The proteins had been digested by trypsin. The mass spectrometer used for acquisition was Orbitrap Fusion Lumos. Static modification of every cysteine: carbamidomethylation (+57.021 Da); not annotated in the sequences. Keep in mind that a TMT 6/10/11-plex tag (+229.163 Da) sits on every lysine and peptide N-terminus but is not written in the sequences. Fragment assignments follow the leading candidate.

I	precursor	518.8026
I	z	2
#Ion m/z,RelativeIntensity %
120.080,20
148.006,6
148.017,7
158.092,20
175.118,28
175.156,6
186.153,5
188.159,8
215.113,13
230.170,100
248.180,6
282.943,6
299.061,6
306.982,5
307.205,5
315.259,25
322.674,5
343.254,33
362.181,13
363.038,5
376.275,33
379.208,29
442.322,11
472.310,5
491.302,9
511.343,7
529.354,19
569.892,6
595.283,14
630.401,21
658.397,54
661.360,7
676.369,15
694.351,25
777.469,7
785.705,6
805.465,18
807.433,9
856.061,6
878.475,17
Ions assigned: immonium F 120.080, y1-NH3 158.092, y1 175.118, y2-NH3 215.113, intact tag 230.170, a1 315.259, b1 343.254, y3-NH3 362.181, y3 379.208, b2 442.322, b3-H2O 511.343, b3 529.354, y5 595.283, a4 630.401, b4 658.397, y6 694.351, a5 777.469, b5 805.465
Suggested sequence: IVSEFGR
How sure: secure
Modifications: only the fixed ones
Formula: C44[13C]4H78N11[15N]O13
Theoretical neutral mass: 1035.5916 Da
Error: -0.9 ppm
Share of listed intensity explained: 71%
Cleavages seen: 6 of 6
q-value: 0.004
Order not fixed by the main ion series: none